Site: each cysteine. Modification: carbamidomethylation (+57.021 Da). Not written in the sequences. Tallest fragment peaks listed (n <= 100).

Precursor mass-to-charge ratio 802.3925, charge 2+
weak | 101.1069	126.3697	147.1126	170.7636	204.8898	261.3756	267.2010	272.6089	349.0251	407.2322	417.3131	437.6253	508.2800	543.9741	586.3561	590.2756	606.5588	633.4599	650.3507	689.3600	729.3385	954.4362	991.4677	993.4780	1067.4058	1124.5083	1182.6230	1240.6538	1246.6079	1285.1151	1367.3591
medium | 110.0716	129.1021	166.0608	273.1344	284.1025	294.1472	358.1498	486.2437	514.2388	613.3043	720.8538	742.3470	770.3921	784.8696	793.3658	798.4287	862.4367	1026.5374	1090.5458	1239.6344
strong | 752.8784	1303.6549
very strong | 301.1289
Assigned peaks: immonium K (101.1069); immonium H (110.0716); y1-H2O (129.1021); y1 (147.1126); a2 (273.1344); y2 (294.1472); b2 (301.1289); b3 (358.1498); y3 (407.2322); a5 (486.2437); y4 (508.2800); b5 (514.2388); y6-CH4SO (586.3561); b12-H2O(2+) (590.2756); b6 (613.3043); y6 (650.3507); y14(2+) (720.8538); b14(2+) (729.3385); b7 (742.3470); precursor-CH4SO(2+) (770.3921); y8-CH4SO (798.4287); y8 (862.4367); b9 (954.4362); y9 (991.4677); y10-CH4SO (1026.5374); y10 (1090.5458); y13 (1303.6549)
Leading candidate: YHGGVVEPDAATLM(ox)K, high, 99%
Modifications: oxidation on M14; Molecular formula: C70H110N18O23S; Backbone bonds with an ion: 11 of 14; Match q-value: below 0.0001; From protein: YchJ-like middle NTF2-like domain-containing protein (AXG93_154s2140, A0A176VIF4); Taxon: Marchantia polymorpha

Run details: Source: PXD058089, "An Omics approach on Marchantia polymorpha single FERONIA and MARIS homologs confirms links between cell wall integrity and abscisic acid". Derived from Marchantia polymorpha. The study compares Marchantia polymorpha knock-down mutants of the FERONIA homolog (Mpfer-1) and the MARIS homolog (Mpmri-1) with wild-type Tak-1 and Tak-2 by transcriptomics and proteomics. It asks how these cell wall integrity components regulate defense and abscisic acid responses. Experimental condition: run type: fraction series; material: thallus with rhizoids; pooled conditions: Tak-1, Tak-2, Mpfer-1, Mpmri-1; extract: strong cation exchange fractionation; fraction: SCX fraction 8. Digestion: trypsin. Precursors were fragmented using HCD; instrument: Q Exactive Plus.